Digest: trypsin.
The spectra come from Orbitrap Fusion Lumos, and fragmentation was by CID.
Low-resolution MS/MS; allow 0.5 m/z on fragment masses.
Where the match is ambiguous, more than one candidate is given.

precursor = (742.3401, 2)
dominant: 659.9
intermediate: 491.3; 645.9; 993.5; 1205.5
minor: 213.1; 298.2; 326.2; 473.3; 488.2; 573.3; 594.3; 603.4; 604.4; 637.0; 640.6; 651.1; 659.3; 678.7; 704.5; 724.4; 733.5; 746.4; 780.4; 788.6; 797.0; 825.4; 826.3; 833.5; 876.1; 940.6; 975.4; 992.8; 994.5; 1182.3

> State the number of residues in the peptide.
Length: 10 residues.

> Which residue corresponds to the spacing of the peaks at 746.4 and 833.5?
The gap comes to 87.1. The residue that fits is serine (S), residue mass 87.0.

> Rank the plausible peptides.
(tmt)-QDWSSC(cam)PDIF (confidence 99%)

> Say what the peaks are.
b(6) (993.5), y(4) (491.3), b(8) (1205.5), b(5) (833.5), b(3) (659.3), precursor-H2O^2 (733.5), b(6) isotope (994.5), b(6)-H2O (975.4), b(4) (746.4)

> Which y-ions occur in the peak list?
y4.

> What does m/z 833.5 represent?
Peak m/z 833.5 -> b(5): the first 5 residues (QDWSS), charge 1+.